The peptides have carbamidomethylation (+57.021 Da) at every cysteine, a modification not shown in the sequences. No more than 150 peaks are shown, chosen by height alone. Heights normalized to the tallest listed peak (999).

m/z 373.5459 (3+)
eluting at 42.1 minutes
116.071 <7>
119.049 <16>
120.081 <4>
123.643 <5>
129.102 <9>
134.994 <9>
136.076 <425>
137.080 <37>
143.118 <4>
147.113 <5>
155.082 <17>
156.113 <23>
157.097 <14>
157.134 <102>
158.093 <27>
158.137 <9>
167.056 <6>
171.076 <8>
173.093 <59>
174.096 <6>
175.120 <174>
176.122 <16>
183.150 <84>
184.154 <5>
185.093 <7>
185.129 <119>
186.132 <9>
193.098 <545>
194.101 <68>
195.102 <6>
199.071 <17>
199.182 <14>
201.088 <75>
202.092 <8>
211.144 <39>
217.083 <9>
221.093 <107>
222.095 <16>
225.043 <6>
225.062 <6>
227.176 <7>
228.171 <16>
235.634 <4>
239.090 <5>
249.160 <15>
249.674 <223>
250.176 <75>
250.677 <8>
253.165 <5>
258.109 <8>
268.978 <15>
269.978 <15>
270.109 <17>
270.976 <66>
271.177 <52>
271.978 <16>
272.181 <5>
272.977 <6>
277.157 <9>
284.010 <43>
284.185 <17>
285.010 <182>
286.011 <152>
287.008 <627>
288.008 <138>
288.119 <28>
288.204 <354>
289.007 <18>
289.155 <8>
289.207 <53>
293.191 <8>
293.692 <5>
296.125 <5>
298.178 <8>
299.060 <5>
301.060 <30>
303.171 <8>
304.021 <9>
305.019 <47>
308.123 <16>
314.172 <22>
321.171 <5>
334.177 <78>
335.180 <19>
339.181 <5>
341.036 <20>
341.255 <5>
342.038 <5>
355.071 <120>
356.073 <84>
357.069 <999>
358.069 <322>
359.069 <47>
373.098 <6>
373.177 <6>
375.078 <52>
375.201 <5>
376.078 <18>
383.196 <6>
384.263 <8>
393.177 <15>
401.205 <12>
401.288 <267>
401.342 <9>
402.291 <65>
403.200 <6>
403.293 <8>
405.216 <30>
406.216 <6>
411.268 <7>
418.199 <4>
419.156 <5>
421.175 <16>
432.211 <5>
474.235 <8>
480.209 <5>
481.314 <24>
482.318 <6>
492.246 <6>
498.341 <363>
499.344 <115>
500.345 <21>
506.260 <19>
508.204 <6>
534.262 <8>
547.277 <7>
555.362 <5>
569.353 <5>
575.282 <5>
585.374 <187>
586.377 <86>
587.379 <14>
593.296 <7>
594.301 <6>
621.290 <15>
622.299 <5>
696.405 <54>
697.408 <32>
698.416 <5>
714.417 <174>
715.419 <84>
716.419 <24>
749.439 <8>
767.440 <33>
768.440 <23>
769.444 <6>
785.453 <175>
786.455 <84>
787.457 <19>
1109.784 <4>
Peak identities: 175.120 is y_1; 288.204 is y_2; 401.288 is y_3; 498.341 is y_4; 249.674 is y_4^2; 585.374 is y_5; 293.191 is y_5^2; 714.417 is y_6; 785.453 is y_7; 221.093 is b_2; 334.177 is b_3; 405.216 is b_4; 534.262 is b_5; 621.290 is b_6; 158.093 is y_1-NH3; 271.177 is y_2-NH3; 384.263 is y_3-NH3; 481.314 is y_4-NH3; 284.185 is y_5-H2O^2; 696.405 is y_6-H2O; 767.440 is y_7-H2O; 193.098 is a_2; 506.260 is a_5; 593.296 is a_6; 157.097 is int SP-CO; 157.134 is int IA-CO; 173.093 is int AE-CO; 183.150 is int PI-CO; 185.093 is int SP; 185.129 is int IA; 199.071 is int ES-H2O; 199.182 is int IL-CO; 201.088 is int AE; 211.144 is int PI; 217.083 is int ES; 227.176 is int IL; 249.160 is int YI-CO; 270.109 is int AES-H2O; 277.157 is int YI; 288.119 is int AES; 298.178 is int SPI; 314.172 is int IAE; 401.205 is int IAES; 136.076 is imm(Y); 137.080 is imm(Y) M+1; 158.137 is int IA-CO M+1; 174.096 is int AE-CO M+1; 176.122 is y_1 M+1; 184.154 is int PI-CO M+1; 186.132 is int IA M+1; 194.101 is a_2 M+1; 195.102 is a_2 M+2; 202.092 is int AE M+1; 222.095 is b_2 M+1; 250.176 is y_4^2 M+1; 250.677 is y_4^2 M+2; 272.181 is y_2-NH3 M+1; 289.207 is y_2 M+1; 293.692 is y_5^2 M+1; 335.180 is b_3 M+1; 402.291 is y_3 M+1; 403.293 is y_3 M+2; 406.216 is b_4 M+1; 482.318 is y_4-NH3 M+1; 499.344 is y_4 M+1; 500.345 is y_4 M+2; 586.377 is y_5 M+1; 587.379 is y_5 M+2; 622.299 is b_6 M+1; 697.408 is y_6-H2O M+1; 698.416 is y_6-H2O M+2; 715.419 is y_6 M+1; 716.419 is y_6 M+2; 768.440 is y_7-H2O M+1; 769.444 is y_7-H2O M+2; 786.455 is y_7 M+1; 787.457 is y_7 M+2
Peptide: GYIAESPILR
ID confidence: 0.99
Monoisotopic mass: 1117.6132 Da; Precursor mass error: +2.4 ppm; Bond coverage: 8 of 9; Protein match: Nicotinamide/nicotinic acid mononucleotide adenylyltransferase 3 (NMNAT3, Q96T66); Observed mass: 1117.616 Da

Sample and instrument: Sampled organism(s): Homo sapiens. Enzyme: trypsin. Fragmentation was done with HCD.